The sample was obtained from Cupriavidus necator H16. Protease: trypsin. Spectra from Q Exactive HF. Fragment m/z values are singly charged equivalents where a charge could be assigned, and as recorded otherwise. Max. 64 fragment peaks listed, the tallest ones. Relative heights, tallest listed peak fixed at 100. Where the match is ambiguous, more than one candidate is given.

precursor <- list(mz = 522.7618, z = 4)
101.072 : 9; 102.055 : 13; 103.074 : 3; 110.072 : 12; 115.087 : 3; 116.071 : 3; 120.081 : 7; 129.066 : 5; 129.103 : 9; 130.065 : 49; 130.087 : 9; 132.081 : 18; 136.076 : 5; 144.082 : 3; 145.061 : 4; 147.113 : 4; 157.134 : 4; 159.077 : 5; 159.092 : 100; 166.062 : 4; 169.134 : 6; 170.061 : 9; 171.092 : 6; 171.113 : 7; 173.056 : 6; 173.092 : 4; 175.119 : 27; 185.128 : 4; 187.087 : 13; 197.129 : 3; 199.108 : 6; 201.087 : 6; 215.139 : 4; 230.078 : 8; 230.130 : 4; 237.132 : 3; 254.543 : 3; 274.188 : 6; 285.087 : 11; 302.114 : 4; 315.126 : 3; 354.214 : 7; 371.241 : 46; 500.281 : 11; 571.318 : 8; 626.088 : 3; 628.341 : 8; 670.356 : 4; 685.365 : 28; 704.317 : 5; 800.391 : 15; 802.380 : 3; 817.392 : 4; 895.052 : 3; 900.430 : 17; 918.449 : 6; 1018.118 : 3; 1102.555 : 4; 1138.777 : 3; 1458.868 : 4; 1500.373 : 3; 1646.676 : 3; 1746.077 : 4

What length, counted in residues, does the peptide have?
Length: 20 residues.

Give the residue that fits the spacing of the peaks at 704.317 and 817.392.
The spacing comes out at 113.075. That corresponds to leucine or isoleucine (L/I), residue mass 113.084.

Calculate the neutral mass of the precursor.
From (m/z − 1.00728) × 4 we get 2087.018 Da.

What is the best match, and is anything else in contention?
VHTHGGDLTIAWDGGAEPVR 99%

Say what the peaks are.
y1 175.12 | y2 274.19 | y3 371.24 | y4 500.28 | y5 571.32 | y6 628.34 | y7 685.37 | y8 800.39 | b2 237.13 | b7 704.32 | b8 817.39 | b9 918.45 | b11 1102.56 | y3-NH3 354.21 | b9-H2O 900.43 | GA-CO internal 101.07 | GA internal 129.07 | GD-CO internal 145.06 | IA-CO internal 157.13 | PV-CO internal 169.13 | GD internal 173.06 | AE-CO internal 173.09 | IA internal 185.13 | PV internal 197.13 | AE internal 201.09 | LT internal 215.14 | GGD internal 230.08 | WD internal 302.11 | E immonium 102.06 | H immonium 110.07 | W immonium 159.09

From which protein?
Diaminopimelate epimerase (dapF, Q0KF42), residues 249 to 268.

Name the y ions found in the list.
y1, y2, y3, y4, y5, y6, y7 and y8.

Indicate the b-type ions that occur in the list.
b2, b7, b8, b9 and b11.

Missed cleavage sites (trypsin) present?
Zero.